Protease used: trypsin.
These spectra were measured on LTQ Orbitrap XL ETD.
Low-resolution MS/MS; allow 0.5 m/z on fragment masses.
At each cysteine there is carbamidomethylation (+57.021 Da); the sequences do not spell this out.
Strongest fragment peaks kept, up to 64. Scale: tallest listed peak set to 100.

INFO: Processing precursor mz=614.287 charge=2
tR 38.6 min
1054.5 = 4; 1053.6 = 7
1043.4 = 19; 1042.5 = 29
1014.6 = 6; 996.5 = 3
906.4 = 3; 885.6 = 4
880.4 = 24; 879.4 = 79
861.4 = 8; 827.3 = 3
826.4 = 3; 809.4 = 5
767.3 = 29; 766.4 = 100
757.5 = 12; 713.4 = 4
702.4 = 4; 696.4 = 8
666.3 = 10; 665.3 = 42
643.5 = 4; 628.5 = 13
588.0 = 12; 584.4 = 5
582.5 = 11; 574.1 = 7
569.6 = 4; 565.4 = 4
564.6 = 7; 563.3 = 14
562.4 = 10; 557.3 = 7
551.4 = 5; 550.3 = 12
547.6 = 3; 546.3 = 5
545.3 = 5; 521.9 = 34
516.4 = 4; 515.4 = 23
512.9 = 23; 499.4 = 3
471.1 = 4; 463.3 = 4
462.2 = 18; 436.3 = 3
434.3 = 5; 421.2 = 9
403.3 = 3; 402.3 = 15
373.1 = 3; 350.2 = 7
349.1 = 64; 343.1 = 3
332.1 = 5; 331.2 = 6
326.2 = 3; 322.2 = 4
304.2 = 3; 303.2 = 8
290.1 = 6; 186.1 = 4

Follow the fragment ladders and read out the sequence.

Neutral mass 1226.559 Da (precursor m/z 614.287, 2+).

y ions: C-terminus first, starting mass water plus a proton (19.018):
y2 322.2: +303.2 = a mass that would fit F + R, or M(+15.99) + R
y3 421.2: +99.0 = V
y4 550.3: +129.1 = E
y5 665.3: +115.0 = D
y6 766.4: +101.1 = T
y7 879.4: +113.0 = L/I
y8 1042.5: +163.1 = Y
Remaining mass between the last y ion and MH+: 185.1 = a mass that would fit A + N, or G + K/Q

The b ions, taken from the N-terminus, build up from a proton (1.007):
b2 186.1: +185.1 = a mass that would fit A + N, or G + K/Q
b3 349.1: +163.0 = Y
b4 462.2: +113.1 = L/I
b5 563.3: +101.1 = T
b ion 906.4: +343.1 = a gap, left open
b ion 1053.6: +147.2 = perhaps F, or M(+15.99)
Gap between the last b ion and the whole peptide (MH+, less water): 156.0 = R

Partial sequence: [185.1]YLTDEV[147.2]R. Each L may be isoleucine.

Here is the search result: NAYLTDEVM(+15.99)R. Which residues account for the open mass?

NA weighs 185.080, for the gap of 185.1.
M(+15.99) weighs 147.035, for the gap of 147.2.
Whole peptide: calculated 1226.560 Da, measured 1226.559.

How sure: secure, 99%
Assigned peaks:
186.1: b2+
322.2: y2+
331.2: b3-H2O+
349.1: b3+
350.2: b3+ isotope
421.2: y3+
434.3: a4+
462.2: b4+
463.3: b4+ isotope
512.9: y8-H2O++
521.9: y8++
545.3: b5-H2O+
546.3: b5-NH3+
550.3: y4+
551.4: y4+ isotope
557.3: y9++
563.3: b5+
665.3: y5+
666.3: y5+ isotope
766.4: y6+
767.3: y6+ isotope
861.4: y7-H2O+
879.4: y7+
880.4: y7+ isotope
906.4: b8+
1042.5: y8+
1043.4: y8+ isotope
1053.6: b9+
1054.5: b9+ isotope